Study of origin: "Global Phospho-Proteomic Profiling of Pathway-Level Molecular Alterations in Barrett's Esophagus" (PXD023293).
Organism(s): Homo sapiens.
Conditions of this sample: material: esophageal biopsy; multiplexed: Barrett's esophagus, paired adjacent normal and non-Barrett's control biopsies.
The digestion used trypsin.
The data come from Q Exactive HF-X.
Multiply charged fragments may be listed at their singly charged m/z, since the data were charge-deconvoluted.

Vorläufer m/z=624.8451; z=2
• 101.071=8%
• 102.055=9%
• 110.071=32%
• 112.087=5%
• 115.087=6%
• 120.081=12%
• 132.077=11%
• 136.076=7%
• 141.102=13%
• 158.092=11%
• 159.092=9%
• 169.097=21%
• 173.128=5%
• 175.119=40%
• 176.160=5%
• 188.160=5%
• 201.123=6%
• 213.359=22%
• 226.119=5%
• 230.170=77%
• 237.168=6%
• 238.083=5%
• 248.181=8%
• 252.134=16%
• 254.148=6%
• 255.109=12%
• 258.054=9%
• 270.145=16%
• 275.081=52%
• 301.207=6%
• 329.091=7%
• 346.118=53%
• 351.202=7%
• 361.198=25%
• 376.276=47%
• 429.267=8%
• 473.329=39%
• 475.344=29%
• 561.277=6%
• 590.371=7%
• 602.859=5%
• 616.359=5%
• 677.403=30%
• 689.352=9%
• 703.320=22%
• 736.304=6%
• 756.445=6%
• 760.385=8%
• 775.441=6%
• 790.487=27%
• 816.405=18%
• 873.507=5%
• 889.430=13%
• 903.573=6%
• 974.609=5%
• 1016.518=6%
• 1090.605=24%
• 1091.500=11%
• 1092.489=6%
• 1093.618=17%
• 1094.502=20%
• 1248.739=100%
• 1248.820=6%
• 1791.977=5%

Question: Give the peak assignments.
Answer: 376.276 = y1 +K[TMT6plex] | 475.344 = y2 +V | 590.371 = y3 +D | 677.403 = y4 +S | 790.487 = y5 +I | 903.573 = y6 +I | 974.609 = y7 +A | 275.081 = b2 +NC[Carbamidomethyl] | 346.118 = b3 +A | 258.054 = b2-17 | 329.091 = b3-17 | 230.170 = cleaved tag

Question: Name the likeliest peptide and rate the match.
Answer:
* NC[Carbamidomethyl]AIISDVK[TMT6plex] (0.99)

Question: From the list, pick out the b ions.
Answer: b2 and b3.

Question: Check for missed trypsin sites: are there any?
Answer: Missed sites: 0.